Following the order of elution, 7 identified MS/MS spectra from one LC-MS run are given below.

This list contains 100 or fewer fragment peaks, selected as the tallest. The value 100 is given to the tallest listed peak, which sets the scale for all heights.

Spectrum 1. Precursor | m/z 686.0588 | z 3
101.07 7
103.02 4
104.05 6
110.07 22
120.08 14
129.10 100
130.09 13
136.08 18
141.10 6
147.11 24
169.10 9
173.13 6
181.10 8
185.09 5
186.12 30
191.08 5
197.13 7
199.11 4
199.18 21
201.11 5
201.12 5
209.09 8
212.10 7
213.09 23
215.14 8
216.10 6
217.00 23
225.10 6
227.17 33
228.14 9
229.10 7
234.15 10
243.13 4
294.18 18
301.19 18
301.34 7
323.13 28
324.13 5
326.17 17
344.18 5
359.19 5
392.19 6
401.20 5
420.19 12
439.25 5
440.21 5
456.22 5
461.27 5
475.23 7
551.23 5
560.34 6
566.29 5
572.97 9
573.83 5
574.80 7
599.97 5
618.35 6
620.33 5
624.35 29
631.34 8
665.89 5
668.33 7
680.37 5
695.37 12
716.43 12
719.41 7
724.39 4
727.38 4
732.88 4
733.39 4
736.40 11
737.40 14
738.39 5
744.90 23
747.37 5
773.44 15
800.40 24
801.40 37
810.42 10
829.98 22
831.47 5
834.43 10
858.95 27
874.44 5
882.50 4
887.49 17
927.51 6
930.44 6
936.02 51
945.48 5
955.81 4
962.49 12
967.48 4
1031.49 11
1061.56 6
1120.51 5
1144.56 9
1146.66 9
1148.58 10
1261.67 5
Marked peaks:
| m/z | ion |
|---|---|
| 147.11 | y1 +K |
| 294.18 | y2 +F |
| 1146.66 | y10 |
| 573.83 | y10++ |
| 665.89 | y12++ +AL |
| 716.43 | y13++ +T |
| 773.44 | y14++ +N |
| 829.98 | y15++ +L |
| 887.49 | y16++ +D |
| 936.02 | y17++ +P |
| 624.35 | y17+++ |
| 186.12 | b2 +GK |
| 129.10 | y1-H2O |
| 130.09 | y1-NH3 |
| 927.51 | y17-NH3++ |
| 169.10 | b2-NH3 |
| 326.17 | internal PDL |
| 440.21 | internal PDLN |
| 101.07 | Imm-Q |
| 120.08 | Imm-F |
Peptide matches:
* GKPDLNTALPVRQTASIFK (99%)
Chemical formula: C92H154N26O27 | Explained intensity: 35% | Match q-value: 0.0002 | Measured neutral mass: 2055.155 Da
Probable co-eluting peptide: EPNPMVQLSVQDVTRESK (3+), giving y2 234.15, y6 719.41, y7 834.43, y8 962.49, y9 1061.56, y10 1148.58, y11 1261.67

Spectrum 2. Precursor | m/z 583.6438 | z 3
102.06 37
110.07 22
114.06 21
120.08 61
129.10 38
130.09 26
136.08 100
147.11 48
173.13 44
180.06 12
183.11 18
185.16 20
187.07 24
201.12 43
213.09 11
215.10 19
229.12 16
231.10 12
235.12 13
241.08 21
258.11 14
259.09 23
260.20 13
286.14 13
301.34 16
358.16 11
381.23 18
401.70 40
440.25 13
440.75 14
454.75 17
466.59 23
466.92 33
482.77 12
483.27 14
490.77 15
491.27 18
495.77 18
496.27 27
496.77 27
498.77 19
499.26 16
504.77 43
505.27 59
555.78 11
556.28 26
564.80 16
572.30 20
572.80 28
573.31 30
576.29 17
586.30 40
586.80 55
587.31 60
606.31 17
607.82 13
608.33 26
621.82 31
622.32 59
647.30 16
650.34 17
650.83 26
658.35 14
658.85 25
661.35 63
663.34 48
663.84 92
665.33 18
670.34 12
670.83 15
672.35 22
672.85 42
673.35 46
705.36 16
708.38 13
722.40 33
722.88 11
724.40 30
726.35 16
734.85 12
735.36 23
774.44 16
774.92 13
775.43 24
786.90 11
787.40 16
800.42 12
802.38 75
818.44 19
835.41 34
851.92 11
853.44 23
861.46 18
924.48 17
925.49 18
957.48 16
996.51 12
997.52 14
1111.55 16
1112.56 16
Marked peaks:
| m/z | ion |
|---|---|
| 147.11 | y1 +K |
| 260.20 | y2 +L |
| 661.35 | y6 |
| 774.44 | y7 +L |
| 861.46 | y8 +S |
| 504.77 | y9++ +F |
| 724.40 | y13++ |
| 483.27 | y13+++ |
| 774.92 | y14++ +T |
| 818.44 | y15++ +S |
| 114.06 | b1 +[Acetyl]-A |
| 573.31 | b11++ |
| 129.10 | y1-H2O |
| 130.09 | y1-NH3 |
| 587.31 | y5-NH3 |
| 495.77 | y9-H2O++ |
| 496.27 | y9-NH3++ |
| 957.48 | b9-H2O |
| 564.80 | b11-NH3++ |
| 102.06 | Imm-E |
| 120.08 | Imm-F |
| 496.77 | y9-NH3++ isotope |
| 775.43 | y14++ isotope |
Peptide matches:
* [Acetyl]-ASTVRPSFSLGNETLK (99%)
Chemical formula: C76H125N21O26 | Explained intensity: 26% | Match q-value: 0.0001 | Measured neutral mass: 1747.910 Da
Probable co-eluting peptide: RSRGFGFVTYATVEEVDAAMNARPHK (5+), giving y3 381.23, y6 722.40, y7 853.44, y8 924.48

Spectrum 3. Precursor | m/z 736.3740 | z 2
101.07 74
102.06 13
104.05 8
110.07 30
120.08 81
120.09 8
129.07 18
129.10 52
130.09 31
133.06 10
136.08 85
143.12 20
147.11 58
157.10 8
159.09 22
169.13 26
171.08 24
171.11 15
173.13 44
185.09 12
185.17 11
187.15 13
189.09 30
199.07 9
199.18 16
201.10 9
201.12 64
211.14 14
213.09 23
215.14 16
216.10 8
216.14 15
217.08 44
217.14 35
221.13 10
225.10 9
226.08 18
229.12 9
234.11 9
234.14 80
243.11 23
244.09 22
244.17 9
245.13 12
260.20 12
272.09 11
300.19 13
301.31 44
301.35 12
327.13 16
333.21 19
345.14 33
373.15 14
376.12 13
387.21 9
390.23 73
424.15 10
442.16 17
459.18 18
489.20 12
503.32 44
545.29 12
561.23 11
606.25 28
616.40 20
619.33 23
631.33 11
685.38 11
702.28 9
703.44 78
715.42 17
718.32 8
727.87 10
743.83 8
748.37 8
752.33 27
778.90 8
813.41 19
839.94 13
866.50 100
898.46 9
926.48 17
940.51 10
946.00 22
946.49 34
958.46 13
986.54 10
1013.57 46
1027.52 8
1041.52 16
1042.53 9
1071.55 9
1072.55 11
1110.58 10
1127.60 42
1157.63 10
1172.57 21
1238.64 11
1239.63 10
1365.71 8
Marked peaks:
| m/z | ion |
|---|---|
| 147.11 | y1 +K |
| 333.21 | y3 +SV |
| 926.48 | y8 |
| 1041.52 | y9 +D |
| 1172.57 | y10 +M |
| 201.12 | b2 +SL |
| 300.19 | b3 +V |
| 813.41 | b8 |
| 129.10 | y1-H2O |
| 130.09 | y1-NH3 |
| 958.46 | b9-H2O |
| 173.13 | a2 |
| 727.87 | parent-NH3++ |
| 104.05 | Imm-M |
| 136.08 | Imm-Y |
Peptide matches:
* SLVMDIGPYYSVK (90%)
Chemical formula: C68H106N14O20S | Explained intensity: 21% | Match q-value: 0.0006 | Measured neutral mass: 1470.733 Da

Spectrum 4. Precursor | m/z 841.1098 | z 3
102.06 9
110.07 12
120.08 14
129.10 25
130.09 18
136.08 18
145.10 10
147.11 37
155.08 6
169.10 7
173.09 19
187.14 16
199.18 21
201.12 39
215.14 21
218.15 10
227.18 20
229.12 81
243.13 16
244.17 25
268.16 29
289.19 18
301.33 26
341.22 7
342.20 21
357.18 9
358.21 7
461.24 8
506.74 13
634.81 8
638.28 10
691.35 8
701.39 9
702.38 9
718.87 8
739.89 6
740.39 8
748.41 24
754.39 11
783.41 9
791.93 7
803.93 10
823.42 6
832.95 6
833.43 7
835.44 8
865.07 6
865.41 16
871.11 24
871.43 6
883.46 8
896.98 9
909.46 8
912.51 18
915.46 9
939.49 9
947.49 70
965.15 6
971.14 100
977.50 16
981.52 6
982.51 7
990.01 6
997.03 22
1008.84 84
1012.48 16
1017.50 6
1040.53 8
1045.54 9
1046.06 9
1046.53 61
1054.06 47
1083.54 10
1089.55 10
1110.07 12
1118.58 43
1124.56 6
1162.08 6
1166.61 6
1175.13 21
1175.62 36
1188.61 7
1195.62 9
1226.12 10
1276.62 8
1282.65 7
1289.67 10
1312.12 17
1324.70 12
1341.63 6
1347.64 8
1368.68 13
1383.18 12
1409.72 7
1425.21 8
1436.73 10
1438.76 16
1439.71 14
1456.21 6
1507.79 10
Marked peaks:
| m/z | ion |
|---|---|
| 147.11 | y1 +K |
| 912.51 | y6 |
| 1409.72 | y11 |
| 783.41 | y12++ +R |
| 896.98 | y14++ +NL |
| 997.03 | y16++ +VT |
| 1054.06 | y17++ +N |
| 1118.58 | y18++ +E |
| 173.09 | b2 +AT |
| 129.10 | y1-H2O |
| 130.09 | y1-NH3 |
| 1045.54 | y17-NH3++ |
| 1110.07 | y18-NH3++ |
| 1166.61 | y19-NH3++ |
| 155.08 | b2-H2O |
| 268.16 | b3-H2O |
| 145.10 | a2 |
| 835.44 | parent-NH3+++ |
| 357.18 | internal LEN |
| 102.06 | Imm-E |
| 120.08 | Imm-F |
| 136.08 | Imm-Y |
Peptide matches:
* ATLENVTNLRPVGEDFRWYLK (99%)
Chemical formula: C115H177N31O33 | Explained intensity: 23% | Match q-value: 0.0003 | Measured neutral mass: 2520.308 Da

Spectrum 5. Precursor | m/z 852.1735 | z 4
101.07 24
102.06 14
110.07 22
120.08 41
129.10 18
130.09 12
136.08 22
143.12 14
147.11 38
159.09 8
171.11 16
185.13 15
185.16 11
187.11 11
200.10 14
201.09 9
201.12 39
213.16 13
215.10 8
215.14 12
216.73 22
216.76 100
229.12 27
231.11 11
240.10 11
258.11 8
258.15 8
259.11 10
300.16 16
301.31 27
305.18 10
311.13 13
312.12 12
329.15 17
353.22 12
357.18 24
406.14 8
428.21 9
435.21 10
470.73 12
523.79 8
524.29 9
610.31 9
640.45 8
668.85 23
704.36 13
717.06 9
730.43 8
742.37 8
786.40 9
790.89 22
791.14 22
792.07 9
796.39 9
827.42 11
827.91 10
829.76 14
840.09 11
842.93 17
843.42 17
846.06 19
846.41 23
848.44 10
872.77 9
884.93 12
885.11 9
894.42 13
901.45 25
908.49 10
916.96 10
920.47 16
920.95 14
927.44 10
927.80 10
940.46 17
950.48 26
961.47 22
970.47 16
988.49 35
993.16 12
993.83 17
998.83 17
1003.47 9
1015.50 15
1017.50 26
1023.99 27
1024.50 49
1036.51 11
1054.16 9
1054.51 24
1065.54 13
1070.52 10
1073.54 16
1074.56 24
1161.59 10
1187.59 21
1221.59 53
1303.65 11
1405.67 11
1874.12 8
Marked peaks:
| m/z | ion |
|---|---|
| 147.11 | y1 +K |
| 305.18 | y3 +GT |
| 523.79 | y9++ |
| 988.49 | y18++ |
| 1023.99 | y19++ +A |
| 1073.54 | y20++ +V |
| 901.45 | y25+++ |
| 950.48 | y26+++ +F |
| 229.12 | b2 +VE |
| 357.18 | b3 +Q |
| 428.21 | b4 +A |
| 129.10 | y1-H2O |
| 130.09 | y1-NH3 |
| 201.12 | a2 |
| 311.13 | internal EQA-H2O |
| 329.15 | internal EQA |
| 101.07 | Imm-Q |
| 102.06 | Imm-E |
| 110.07 | Imm-H |
| 120.08 | Imm-F |
| 136.08 | Imm-Y |
| 524.29 | y9++ isotope |
| 1024.50 | y19++ isotope |
Peptide matches:
* VEQAEFSELNLVAHADGTYAVDMQVLRNGTK (90%)
Chemical formula: C147H233N41O50S | Explained intensity: 31% | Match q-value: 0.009 | Measured neutral mass: 3404.665 Da

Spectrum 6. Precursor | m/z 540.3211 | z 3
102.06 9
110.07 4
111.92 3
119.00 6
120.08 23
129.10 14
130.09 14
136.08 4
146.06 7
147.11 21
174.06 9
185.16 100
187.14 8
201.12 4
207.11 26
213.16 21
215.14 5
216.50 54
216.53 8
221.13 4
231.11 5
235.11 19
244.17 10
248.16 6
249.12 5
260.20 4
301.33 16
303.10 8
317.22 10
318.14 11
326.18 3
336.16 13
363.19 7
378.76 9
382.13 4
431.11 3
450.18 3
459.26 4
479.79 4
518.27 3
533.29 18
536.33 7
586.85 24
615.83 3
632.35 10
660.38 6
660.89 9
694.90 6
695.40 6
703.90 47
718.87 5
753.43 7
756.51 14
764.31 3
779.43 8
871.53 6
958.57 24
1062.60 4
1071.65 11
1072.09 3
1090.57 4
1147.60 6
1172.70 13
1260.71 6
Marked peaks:
| m/z | ion |
|---|---|
| 147.11 | y1 +K |
| 260.20 | y2 +L |
| 317.22 | y3 +G |
| 244.17 | y5++ +AV |
| 756.51 | y7 +LR |
| 378.76 | y7++ |
| 871.53 | y8 +D |
| 958.57 | y9 +S |
| 479.79 | y9++ |
| 1071.65 | y10 +L |
| 536.33 | y10++ |
| 1172.70 | y11 +T |
| 586.85 | y11++ |
| 660.38 | y12++ +F |
| 703.90 | y13++ +S |
| 753.43 | y14++ +V |
| 213.16 | b2 +LV |
| 129.10 | y1-H2O |
| 130.09 | y1-NH3 |
| 694.90 | y13-H2O++ |
| 185.16 | a2 |
| 187.14 | internal TL-CO |
| 201.12 | internal LS |
| 207.11 | internal SF-CO |
| 215.14 | internal TL |
| 221.13 | internal FT-CO |
| 231.11 | internal FT-H2O |
| 235.11 | internal SF |
| 249.12 | internal FT |
| 318.14 | internal SFT-H2O |
| 336.16 | internal SFT |
| 120.08 | Imm-F |
| 660.89 | y12++ isotope |
| 695.40 | y13-H2O++ isotope |
Peptide matches:
* LVSFTLSDLRAVGLK (99%)
Chemical formula: C74H127N19O21 | Explained intensity: 69% | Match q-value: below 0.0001 | Measured neutral mass: 1617.941 Da

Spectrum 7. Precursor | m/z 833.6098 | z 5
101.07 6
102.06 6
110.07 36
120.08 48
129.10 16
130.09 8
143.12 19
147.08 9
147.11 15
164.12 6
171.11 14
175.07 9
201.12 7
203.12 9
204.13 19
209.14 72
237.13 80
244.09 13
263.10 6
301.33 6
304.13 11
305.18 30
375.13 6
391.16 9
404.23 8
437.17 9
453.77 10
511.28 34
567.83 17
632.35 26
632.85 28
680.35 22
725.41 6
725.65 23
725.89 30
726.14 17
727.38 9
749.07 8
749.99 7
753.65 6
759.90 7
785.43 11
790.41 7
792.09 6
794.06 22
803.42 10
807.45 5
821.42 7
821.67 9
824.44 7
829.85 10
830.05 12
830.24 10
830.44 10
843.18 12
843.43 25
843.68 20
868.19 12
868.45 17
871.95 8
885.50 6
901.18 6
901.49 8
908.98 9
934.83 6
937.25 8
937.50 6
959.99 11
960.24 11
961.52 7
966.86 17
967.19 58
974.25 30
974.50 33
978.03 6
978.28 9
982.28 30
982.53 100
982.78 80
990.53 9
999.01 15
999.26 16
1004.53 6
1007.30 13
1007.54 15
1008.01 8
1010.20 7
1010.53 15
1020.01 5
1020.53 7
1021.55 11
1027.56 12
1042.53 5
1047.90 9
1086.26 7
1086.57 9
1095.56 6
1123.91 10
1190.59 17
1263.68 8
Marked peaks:
| m/z | ion |
|---|---|
| 147.11 | y1 +K |
| 204.13 | y2 +G |
| 305.18 | y3 +T |
| 759.90 | y13++ |
| 803.42 | y14++ +S |
| 871.95 | y15++ +H |
| 680.35 | y19+++ |
| 1190.59 | y22++ +PED |
| 794.06 | y22+++ |
| 1123.91 | y31+++ |
| 175.07 | b2 +SS |
| 437.17 | b4 +FD |
| 129.10 | y1-H2O |
| 130.09 | y1-NH3 |
| 391.16 | y4-NH3 |
| 304.13 | b3-H2O |
| 147.08 | a2 |
| 375.13 | internal DQM |
| 101.07 | Imm-Q |
| 102.06 | Imm-E |
| 110.07 | Imm-H |
| 120.08 | Imm-F |
Peptide matches:
* SSFDQMVSGTSFQRLIPEDGPAAHSPEQVQRLIFCTGK (90%)
Chemical formula: C181H283N51O58S2 | Explained intensity: 21% | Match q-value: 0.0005 | Measured neutral mass: 4163.013 Da

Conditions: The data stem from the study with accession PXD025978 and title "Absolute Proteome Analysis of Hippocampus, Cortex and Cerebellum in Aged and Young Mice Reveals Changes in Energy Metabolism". The sample was taken from Mus musculus. Label-free total protein approach proteomics comparing young (1 month) and aged (22 month) mouse brains. Hippocampus, frontal cortex and cerebellum from five animals per age group were analysed to assess age-related changes in energy metabolism and neurotransmission proteins. The digesting enzyme was trypsin. Tandem mass spectra were obtained on Q Exactive HF by means of HCD fragmentation.